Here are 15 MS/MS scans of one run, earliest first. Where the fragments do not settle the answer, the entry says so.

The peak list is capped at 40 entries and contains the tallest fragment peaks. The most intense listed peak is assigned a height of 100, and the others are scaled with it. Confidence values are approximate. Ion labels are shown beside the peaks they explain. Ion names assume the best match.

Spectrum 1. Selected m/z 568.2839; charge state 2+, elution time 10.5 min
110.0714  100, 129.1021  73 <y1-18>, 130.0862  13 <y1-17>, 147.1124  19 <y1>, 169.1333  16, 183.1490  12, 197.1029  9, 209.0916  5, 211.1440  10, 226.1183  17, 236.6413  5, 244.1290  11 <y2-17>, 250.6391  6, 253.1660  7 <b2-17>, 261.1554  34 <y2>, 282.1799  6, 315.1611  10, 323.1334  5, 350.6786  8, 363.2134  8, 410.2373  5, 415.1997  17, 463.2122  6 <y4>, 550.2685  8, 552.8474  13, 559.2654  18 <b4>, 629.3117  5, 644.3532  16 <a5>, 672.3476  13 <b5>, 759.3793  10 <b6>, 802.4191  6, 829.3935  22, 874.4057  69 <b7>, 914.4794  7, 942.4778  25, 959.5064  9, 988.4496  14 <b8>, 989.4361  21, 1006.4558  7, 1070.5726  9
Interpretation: IREC[+57.0215]ISDNK selected as M+1
How sure: very high, 99%
Formula: C45H79N15O17S
From protein: Microtubule-actin cross-linking factor 1, isoforms 6/7 (MACF1, O94854)
Protein positions: 2054-2062
Protein's organism: Homo sapiens

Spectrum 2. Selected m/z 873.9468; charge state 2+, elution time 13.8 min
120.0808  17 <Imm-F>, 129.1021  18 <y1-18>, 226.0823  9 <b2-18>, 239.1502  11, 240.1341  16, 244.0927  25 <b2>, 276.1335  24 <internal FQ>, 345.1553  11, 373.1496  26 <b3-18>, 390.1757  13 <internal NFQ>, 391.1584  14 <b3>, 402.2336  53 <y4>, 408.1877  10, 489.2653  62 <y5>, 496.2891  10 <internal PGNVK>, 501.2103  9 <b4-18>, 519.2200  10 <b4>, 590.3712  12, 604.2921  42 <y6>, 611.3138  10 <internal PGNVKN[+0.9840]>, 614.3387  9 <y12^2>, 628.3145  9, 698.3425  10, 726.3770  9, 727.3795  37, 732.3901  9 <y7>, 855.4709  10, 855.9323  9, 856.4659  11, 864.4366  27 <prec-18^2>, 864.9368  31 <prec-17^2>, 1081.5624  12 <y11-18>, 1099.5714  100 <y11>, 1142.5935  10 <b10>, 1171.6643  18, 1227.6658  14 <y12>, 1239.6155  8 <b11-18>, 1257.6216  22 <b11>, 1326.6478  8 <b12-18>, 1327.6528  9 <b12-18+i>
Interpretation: ENFQKPGNVKN[+0.9840]SPGTK selected as M+1
How sure: high, 90%
Formula: C75H120N22O26
From protein: MICOS complex subunit MIC26 (APOO, Q9BUR5)
Protein positions: 183-198
Protein's organism: Homo sapiens

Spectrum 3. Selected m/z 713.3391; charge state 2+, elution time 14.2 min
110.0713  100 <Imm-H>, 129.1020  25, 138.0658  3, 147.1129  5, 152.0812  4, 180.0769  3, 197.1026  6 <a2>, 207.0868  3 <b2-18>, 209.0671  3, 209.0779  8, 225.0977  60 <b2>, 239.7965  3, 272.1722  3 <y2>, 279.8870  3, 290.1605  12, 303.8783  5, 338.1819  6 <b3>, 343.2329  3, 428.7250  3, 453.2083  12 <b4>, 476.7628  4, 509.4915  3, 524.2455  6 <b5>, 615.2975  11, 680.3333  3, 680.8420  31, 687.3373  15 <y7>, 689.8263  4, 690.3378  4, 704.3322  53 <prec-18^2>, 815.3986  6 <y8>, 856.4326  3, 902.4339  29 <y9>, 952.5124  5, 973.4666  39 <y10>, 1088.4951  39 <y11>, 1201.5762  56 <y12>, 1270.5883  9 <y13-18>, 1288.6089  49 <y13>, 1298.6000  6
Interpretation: HSLDASQGTAT[+27.9949]GPR
How sure: low, 45%
Competing matches: HSLDASQGT[+27.9949]ATGPR (low, 45%)
From protein: Pyruvate dehydrogenase protein X component, mitochondrial (PDHX, O00330)
Protein positions: 195-208
Protein's organism: Homo sapiens

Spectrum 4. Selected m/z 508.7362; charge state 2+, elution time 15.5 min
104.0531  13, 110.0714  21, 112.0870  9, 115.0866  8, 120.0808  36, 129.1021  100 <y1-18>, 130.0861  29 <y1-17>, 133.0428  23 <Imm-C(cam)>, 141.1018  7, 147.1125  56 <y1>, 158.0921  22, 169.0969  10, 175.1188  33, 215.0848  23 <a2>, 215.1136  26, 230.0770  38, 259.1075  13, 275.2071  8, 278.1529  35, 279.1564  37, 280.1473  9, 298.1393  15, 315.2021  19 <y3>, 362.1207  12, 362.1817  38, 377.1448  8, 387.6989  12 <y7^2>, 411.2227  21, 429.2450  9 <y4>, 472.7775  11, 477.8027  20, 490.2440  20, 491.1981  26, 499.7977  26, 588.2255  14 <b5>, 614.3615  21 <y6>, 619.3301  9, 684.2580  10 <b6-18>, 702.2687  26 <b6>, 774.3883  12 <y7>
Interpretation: C[+39.9949]VC[+57.0215]GKNPAK
How sure: moderate, 75%

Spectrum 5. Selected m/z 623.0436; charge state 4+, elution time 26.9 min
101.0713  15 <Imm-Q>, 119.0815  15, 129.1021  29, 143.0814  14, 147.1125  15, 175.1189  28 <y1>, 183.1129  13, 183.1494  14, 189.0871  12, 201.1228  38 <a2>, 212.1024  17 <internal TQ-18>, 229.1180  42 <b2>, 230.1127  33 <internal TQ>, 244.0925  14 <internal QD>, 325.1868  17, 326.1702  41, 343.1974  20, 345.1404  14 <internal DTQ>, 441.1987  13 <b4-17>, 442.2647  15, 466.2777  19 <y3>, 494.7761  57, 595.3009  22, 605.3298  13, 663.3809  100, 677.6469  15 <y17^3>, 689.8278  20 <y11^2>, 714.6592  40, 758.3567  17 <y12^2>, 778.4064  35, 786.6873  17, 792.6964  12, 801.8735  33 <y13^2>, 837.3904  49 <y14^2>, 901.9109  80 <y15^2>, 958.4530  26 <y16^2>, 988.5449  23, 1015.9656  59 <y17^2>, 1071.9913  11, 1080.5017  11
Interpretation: IDTQDIEASHYRGYGNSDYKR selected as M+1
How sure: very high, 99%
Formula: C106H158N32O38
From protein: Complement C5 (C5, P01031)
Protein positions: 1381-1401
Protein's organism: Homo sapiens

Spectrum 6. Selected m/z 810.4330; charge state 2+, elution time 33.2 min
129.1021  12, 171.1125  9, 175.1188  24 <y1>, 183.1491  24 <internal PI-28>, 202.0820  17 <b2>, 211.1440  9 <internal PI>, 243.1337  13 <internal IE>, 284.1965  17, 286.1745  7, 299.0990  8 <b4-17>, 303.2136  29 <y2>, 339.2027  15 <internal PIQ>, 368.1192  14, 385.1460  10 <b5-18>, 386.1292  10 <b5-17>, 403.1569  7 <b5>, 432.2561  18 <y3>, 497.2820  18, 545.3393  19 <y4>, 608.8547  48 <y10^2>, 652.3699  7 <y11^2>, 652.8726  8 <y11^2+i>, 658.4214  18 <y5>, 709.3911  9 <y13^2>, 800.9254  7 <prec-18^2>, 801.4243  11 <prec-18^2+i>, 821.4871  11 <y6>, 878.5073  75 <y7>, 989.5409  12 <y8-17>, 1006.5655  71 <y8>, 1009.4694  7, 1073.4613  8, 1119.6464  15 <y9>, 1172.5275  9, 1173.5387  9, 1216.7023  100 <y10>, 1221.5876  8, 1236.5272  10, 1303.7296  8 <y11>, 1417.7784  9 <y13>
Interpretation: SNGGSPIQGYIIEKR selected as M+1
How sure: very high, 99%
Formula: C70H115N21O23
From protein: Titin (TTN, Q8WZ42)
Protein positions: 16247-16261
Protein's organism: Homo sapiens

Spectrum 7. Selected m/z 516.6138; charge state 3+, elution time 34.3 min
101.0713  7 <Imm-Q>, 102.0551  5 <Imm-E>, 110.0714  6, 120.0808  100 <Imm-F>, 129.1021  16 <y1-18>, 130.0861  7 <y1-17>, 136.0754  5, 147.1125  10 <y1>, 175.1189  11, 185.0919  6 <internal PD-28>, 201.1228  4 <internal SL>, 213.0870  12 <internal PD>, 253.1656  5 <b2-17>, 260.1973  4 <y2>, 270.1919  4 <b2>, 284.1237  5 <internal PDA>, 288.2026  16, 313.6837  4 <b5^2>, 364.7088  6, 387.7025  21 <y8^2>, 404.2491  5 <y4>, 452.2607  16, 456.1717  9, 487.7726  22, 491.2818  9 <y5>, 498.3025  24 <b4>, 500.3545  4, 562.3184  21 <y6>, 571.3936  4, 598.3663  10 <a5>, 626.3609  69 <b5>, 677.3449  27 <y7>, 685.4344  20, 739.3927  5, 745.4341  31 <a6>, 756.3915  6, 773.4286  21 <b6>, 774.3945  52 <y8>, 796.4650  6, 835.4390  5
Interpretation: IRVEQFPDASGSLK selected as M+1
How sure: very high, 99%
Formula: C68H111N19O22
From protein: Alpha-protein kinase 3 (ALPK3, Q96L96)
Protein positions: 1280-1293
Protein's organism: Homo sapiens

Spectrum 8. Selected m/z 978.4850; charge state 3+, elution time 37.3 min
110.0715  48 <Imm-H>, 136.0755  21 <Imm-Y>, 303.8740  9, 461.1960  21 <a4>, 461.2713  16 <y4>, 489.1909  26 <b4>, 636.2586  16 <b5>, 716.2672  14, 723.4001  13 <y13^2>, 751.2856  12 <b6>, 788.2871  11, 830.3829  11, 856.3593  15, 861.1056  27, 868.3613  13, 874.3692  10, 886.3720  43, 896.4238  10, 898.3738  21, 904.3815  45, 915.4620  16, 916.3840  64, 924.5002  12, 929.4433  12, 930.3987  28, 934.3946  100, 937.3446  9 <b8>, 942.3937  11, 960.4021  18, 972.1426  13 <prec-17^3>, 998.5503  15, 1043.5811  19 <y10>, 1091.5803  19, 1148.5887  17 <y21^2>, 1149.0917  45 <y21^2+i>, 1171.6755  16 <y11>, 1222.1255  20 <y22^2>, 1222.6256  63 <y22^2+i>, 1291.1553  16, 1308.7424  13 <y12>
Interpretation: GMYHFDADAVEHLHHKGNAVLQSQVK selected as M+2
How sure: high, 90%
Formula: C129H195N39O38S
From protein: Nebulette (NEBL, O76041)
Protein positions: 313-338
Protein's organism: Homo sapiens

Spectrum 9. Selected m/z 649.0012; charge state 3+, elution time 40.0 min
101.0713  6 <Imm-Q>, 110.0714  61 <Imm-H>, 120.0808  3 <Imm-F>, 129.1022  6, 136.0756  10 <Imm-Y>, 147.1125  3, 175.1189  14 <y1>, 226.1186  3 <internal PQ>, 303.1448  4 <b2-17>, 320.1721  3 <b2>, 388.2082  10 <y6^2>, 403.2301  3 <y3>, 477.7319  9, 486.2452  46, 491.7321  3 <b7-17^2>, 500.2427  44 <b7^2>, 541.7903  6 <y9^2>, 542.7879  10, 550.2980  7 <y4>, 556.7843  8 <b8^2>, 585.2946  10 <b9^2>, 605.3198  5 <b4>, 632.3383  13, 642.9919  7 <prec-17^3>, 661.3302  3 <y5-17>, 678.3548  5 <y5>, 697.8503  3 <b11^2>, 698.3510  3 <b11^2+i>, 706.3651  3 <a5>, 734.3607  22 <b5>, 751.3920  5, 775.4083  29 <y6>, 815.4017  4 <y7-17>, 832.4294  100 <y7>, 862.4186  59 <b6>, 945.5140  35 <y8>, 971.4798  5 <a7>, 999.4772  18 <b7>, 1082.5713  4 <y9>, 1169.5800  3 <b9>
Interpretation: YRWVEQHLGPQFVER selected as M+1
How sure: very high, 99%
Formula: C90H130N26O23
From protein: 5'(3')-deoxyribonucleotidase, cytosolic type (NT5C, Q8TCD5)
Protein positions: 113-127
Protein's organism: Homo sapiens

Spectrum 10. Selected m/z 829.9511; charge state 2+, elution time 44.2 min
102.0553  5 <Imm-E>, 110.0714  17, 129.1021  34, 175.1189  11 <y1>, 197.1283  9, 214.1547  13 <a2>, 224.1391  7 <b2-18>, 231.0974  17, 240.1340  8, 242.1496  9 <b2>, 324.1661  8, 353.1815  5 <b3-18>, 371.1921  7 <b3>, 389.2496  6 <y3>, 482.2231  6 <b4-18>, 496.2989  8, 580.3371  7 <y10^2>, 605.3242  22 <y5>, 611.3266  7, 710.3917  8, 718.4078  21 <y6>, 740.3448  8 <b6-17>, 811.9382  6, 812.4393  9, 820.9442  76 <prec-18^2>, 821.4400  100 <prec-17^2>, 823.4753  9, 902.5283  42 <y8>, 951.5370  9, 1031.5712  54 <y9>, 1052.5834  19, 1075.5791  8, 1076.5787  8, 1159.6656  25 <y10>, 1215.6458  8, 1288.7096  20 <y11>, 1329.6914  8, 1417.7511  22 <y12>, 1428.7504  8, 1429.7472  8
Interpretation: QLEEKEALISQ[+0.9840]LTR
How sure: very high, 98%
Formula: C71H123N19O26
From protein: Myosin-6 (MYH6, P13533)
Protein positions: 1292-1305
Protein's organism: Homo sapiens

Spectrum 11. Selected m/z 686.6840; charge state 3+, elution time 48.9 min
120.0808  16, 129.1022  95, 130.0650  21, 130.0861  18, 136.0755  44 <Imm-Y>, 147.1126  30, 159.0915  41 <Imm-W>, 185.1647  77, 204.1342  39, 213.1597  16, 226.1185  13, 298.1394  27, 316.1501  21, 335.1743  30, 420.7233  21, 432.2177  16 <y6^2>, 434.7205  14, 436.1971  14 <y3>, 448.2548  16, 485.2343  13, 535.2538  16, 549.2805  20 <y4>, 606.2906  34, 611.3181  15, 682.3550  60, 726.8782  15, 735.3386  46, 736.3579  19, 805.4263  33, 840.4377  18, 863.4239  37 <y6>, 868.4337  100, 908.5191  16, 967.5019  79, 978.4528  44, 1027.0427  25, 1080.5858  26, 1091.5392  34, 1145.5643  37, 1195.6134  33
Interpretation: KELETLTTNYQWLC[+57.0215]TR selected as M+2
How sure: low, 55%

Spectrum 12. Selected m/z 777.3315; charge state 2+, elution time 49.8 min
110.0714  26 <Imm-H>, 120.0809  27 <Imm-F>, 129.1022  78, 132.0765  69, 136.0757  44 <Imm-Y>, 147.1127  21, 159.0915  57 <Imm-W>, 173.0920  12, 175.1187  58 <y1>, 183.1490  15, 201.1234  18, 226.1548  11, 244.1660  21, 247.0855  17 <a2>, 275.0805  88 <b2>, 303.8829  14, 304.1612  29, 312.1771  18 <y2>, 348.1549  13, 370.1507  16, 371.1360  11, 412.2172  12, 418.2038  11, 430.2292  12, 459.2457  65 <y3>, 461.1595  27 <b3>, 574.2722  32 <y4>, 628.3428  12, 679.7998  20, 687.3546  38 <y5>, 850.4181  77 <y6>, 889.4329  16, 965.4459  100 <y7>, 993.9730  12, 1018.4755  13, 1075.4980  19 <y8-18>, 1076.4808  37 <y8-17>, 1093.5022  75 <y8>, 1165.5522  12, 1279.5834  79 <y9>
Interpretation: NC[+57.0215]WQN[+0.9840]YLDFHR
How sure: very high, 99%
Formula: C69H92N20O20S
From protein: Cytochrome c oxidase subunit 6B1 (COX6B1, P14854)
Protein positions: 29-39
Protein's organism: Homo sapiens

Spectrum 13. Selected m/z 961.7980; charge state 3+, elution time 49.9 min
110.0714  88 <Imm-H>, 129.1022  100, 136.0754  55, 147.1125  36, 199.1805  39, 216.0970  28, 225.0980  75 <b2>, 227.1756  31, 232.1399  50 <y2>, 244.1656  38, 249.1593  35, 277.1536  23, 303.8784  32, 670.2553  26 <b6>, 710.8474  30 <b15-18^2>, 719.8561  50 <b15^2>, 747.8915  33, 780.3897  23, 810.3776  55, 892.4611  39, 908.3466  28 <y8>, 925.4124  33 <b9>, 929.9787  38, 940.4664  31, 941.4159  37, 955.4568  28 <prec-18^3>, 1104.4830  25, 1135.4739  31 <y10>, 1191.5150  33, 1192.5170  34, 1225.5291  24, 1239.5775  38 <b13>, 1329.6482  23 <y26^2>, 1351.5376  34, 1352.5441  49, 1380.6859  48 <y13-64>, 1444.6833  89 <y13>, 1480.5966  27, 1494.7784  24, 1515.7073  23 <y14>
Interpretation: HSSWGDVGVGGSLKAPVLNLNQGM[+15.9949]DN[+0.9840]GR selected as M+1
How sure: moderate, 65%

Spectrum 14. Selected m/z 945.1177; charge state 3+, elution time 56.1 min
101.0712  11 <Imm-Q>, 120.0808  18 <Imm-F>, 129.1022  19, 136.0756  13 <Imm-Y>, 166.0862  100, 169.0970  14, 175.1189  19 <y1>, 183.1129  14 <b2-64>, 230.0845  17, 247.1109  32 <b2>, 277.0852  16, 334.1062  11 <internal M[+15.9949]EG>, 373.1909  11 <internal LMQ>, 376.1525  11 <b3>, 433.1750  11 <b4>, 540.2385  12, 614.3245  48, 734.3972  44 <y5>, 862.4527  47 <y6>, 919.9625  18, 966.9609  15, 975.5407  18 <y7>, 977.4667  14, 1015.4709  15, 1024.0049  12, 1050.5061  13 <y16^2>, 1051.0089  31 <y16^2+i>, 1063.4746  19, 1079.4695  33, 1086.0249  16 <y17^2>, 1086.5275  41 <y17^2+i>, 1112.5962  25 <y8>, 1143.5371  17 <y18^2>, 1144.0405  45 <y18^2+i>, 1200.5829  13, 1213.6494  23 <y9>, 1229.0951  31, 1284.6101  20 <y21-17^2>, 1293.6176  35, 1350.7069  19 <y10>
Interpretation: VM[+15.9949]EGLDAFDDLMQHTHIQPWYLR selected as M+2
How sure: moderate, 70%
Competing matches: VM[+15.9949]EGLDAFDDLMQ[+0.9840]HTHIQPWYLR selected as M+1 (very low, 25%)
From protein: Prostaglandin E synthase 2 (PTGES2, Q9H7Z7)
Protein positions: 343-365
Protein's organism: Homo sapiens

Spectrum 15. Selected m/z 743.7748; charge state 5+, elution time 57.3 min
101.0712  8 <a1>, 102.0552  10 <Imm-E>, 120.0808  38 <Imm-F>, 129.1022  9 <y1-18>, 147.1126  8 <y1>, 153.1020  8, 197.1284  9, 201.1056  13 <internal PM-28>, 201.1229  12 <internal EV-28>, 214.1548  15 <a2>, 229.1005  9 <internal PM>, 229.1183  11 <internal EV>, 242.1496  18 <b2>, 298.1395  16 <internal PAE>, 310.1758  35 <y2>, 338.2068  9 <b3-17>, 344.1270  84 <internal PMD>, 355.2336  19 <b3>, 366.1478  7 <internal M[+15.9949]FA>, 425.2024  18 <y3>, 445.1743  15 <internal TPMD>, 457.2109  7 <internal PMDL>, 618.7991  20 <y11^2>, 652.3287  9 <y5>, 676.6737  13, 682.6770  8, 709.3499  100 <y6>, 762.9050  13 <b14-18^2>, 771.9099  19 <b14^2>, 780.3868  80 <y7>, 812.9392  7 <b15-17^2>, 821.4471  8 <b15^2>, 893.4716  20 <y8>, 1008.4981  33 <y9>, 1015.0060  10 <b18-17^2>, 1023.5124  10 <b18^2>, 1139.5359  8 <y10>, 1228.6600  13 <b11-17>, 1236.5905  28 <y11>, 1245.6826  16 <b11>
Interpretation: QLLLTQADKFSPAEVEQM[+15.9949]FALTPMDLAGNIDYK selected as M+1
How sure: very high, 98%
Formula: C166H261N39O53S2
From protein: Myosin regulatory light chain 2, atrial isoform (MYL7, Q01449)
Protein positions: 129-161
Protein's organism: Homo sapiens

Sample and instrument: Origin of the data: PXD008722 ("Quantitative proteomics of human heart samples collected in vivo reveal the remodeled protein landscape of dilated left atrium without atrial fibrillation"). The material is from Homo sapiens. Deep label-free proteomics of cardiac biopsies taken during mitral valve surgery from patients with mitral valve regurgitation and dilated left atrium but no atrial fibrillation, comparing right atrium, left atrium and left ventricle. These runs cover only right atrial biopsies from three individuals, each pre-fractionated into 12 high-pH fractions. Tissue homogenized, TCA precipitated, reduced/alkylated, Lys-C/trypsin in-solution digest, C18 SepPak desalting, high-pH reversed-phase prefractionation into 12 fractions; nano-LC C18 1 h gradient, Q Exactive HF, positive ESI, data-dependent Top12 HCD. Conditions of this sample: material: right atrium biopsy; clinical group: mitral valve regurgitation; fraction: 4. The proteins had been digested by trypsin. Fragment ions were generated by HCD.